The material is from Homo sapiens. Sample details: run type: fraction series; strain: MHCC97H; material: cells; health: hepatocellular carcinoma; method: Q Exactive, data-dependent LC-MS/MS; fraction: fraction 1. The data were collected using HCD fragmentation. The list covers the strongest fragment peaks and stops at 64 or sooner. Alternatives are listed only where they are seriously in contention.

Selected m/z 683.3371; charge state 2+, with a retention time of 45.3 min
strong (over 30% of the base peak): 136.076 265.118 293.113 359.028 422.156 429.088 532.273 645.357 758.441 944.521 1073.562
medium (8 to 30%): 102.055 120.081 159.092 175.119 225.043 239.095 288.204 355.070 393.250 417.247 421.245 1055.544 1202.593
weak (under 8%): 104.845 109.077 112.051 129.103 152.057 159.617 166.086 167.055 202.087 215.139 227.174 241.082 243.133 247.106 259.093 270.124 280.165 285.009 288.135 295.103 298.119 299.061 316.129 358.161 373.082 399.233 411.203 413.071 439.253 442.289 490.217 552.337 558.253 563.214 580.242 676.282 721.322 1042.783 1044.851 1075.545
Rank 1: YEEWLLN(deam)EIR 99%
Mods: deamidation on N7
Elemental formula: C63H92N14O20
Precursor error: -1.2 ppm
Explained intensity: 73%
Bond coverage: 8 of 9
Neutral mass: 1364.660 Da
Residues whose order the peaks leave open: Y1-E2
Fragment matches: y1 at 175.119, y2 at 288.204, y3 at 417.247, y4 at 532.273, y5 at 645.357, y6 at 758.441, y7 at 944.521, y8 at 1073.562, b2 at 293.113, b3 at 422.156, b5 at 721.322, y3-H2O at 399.233, y8-H2O at 1055.544, a2 at 265.118, int. EI-CO at 215.139, int. LL at 227.174, int. EE-H2O at 241.082, int. EI at 243.133, int. EE at 259.093, int. EW-CO at 288.135, int. EW-H2O at 298.119, int. EW at 316.129, int. LN(deam)E at 358.161, int. EEWL at 558.253, immonium E at 102.055, immonium Y at 136.076, immonium W at 159.092